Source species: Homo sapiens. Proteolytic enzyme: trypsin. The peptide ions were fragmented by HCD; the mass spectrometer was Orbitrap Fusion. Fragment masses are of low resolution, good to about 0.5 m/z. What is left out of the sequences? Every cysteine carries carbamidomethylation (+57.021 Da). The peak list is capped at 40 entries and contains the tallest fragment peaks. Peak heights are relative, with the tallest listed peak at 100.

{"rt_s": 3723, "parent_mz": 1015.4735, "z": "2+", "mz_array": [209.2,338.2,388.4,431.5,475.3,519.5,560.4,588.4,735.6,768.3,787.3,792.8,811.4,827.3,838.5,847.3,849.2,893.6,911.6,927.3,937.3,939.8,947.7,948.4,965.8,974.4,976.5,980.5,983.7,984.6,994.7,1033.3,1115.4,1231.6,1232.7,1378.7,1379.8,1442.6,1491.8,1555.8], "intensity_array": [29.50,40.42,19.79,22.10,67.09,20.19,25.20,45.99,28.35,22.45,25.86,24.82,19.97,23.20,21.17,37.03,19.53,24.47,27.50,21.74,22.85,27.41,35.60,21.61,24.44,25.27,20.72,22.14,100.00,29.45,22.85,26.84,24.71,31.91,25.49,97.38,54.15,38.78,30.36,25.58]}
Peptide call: AHEHIFGM[Oxidation]VLMNDWSAR
How sure: moderate
Other possibilities: AHEHIFGMVLM[Oxidation]NDWSAR - very low
Source protein: Fumarylacetoacetase (FAH, P16930)
Location: 221-237
Neutral mass: 2028.932 Da
Assignments, taking the likeliest candidate: 209.2 is b2; 338.2 is b3; 475.3 is b4; 519.5 is y4; 560.4 is a5; 588.4 is b5; 735.6 is b6; 847.3 is y14^2; 911.6 is y15^2; 974.4 is y8-18; 1378.7 is b12-18; 1379.8 is b12-18 M+1; 1442.6 is y12; 1555.8 is y13